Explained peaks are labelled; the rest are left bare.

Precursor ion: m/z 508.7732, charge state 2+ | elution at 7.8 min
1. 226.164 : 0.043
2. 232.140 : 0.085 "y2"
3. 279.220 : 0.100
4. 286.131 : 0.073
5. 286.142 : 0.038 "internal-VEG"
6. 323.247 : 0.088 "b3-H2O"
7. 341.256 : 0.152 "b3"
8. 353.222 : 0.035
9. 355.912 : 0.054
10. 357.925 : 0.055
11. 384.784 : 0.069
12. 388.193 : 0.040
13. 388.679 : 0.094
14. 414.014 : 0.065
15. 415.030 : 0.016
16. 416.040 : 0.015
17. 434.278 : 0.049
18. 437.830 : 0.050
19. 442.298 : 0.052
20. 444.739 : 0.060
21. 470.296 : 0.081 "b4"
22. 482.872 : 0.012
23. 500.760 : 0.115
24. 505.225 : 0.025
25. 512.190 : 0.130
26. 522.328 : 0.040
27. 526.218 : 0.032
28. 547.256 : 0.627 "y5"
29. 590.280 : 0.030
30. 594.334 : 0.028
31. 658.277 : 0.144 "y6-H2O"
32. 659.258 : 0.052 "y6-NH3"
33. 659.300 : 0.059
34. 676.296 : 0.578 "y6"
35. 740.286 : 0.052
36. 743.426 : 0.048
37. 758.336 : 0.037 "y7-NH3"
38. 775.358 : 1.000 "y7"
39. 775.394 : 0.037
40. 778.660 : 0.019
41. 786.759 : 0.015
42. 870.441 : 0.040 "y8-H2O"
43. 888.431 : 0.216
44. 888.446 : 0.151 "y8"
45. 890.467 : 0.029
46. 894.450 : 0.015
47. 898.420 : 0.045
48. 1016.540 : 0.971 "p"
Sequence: KLVEGEEGR
Probability: 0.99
Modifications: none | Elemental formula: C42H73N13O16 | Calculated mass: 1015.5298 Da | Mass error: +2.0 ppm | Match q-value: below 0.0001 | Precursor neutral mass: 1015.532 Da | Stretches of unproven order: G5-E7, G8-R9

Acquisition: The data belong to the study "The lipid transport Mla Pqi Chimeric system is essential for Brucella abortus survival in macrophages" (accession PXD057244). Material from Brucella abortus was analysed. Conditions of this sample: material: cell lysate; extract: Strep-tag affinity pull-down of MpcA (MagStrep XT beads). For digestion, trypsin was used. The data come from timsTOF Pro.